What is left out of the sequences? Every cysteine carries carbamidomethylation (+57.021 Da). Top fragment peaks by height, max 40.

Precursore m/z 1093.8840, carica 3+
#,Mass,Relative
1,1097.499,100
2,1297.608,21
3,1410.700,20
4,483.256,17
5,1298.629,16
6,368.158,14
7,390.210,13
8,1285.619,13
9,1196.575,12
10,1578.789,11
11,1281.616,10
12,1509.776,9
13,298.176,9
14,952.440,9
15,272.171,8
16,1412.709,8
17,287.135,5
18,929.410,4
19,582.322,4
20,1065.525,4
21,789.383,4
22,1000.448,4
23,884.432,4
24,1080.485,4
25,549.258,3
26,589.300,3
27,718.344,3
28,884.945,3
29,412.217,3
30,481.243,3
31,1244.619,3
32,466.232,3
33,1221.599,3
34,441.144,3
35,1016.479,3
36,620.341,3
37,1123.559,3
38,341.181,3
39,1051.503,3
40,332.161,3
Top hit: M[+15.9949]KETAEAYLGQPVKHAVITVPAYFNDSQR (prob. 90%)
Modifications: oxidation on M1
Error: -2.8 ppm
Matched intensity: 55%
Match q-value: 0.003
Source protein: Heat shock 70 kDa protein 6 (HSPA6, P17066)
Residues: 129-157
Taxon: Homo sapiens
Observed mass: 3278.630 Da
Residues whose order the peaks leave open: M1-A16, Y23-D26, S27-R29
Ion assignments: y3 390.21, y7 929.41, y8 1000.45, y9 1097.50, y9^2 549.26, y10 1196.58, y11 1297.61, y12 1410.70, y13 1509.78, y9-17 1080.49, b3-64 341.18, internal-TVP 298.18, internal-PAY 332.16

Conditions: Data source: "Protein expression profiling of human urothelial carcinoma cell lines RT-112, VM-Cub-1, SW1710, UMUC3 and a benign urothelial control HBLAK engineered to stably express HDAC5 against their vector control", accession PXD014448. Sample: Homo sapiens. Sample conditions: strain: SW1710; material: cultured cells; genotype: empty vector control; health: urothelial carcinoma; medium: DMEM GlutaMAX with 10% fetal calf serum. Protein digestion was performed with trypsin. Instrument used: Q Exactive. Fragmentation used: HCD.